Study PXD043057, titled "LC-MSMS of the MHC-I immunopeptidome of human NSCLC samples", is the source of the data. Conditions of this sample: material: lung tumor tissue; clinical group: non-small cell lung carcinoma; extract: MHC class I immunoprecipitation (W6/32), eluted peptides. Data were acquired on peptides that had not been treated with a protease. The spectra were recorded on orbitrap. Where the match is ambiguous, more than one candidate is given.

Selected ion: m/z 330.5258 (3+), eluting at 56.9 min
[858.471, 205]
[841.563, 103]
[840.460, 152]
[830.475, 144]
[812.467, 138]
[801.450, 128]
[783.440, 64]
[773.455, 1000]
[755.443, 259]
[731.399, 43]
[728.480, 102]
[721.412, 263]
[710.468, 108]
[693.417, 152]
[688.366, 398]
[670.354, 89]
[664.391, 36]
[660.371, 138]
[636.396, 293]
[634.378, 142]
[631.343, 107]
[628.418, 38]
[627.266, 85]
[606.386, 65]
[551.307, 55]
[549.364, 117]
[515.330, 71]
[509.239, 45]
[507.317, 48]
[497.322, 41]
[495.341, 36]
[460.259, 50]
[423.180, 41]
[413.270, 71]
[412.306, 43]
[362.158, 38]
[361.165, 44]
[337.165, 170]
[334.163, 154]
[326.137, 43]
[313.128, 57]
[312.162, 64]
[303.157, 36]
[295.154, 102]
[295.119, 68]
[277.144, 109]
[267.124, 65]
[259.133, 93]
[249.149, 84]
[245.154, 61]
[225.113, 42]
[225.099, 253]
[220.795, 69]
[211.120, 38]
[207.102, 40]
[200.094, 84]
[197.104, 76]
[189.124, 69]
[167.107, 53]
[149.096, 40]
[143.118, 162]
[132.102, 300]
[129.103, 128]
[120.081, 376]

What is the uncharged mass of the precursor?
988.556 Da, the result of (m/z minus 1.00728) times 3.

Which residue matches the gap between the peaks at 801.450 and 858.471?
A gap of 57.021 fits glycine (G), residue mass 57.021.

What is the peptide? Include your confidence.
HSHIRGLGL
Estimated probability: 95%

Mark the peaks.
mz,ion
773.455,a(7)
688.366,b(6)
132.102,y(1)
225.099,b(2)
858.471,b(8)
334.163,a(3)
840.460,b(8)-H2O
830.475,a(8)
660.371,a(6)
801.450,b(7)
631.343,b(5)
670.354,b(6)-H2O
197.104,a(2)
515.330,y(5)
189.124,y(2)
783.440,b(7)-H2O
628.418,y(6)
362.158,b(3)

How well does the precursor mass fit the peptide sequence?
Taking 330.5262 as the calculated m/z, the error equals -1.1 ppm.

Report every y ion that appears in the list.
y1, y2, y5 and y6.

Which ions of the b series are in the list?
b2, b3, b5, b6, b7 and b8.

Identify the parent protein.
RuvB-like 2 (RUVBL2, Q9Y230), residues 25 to 33.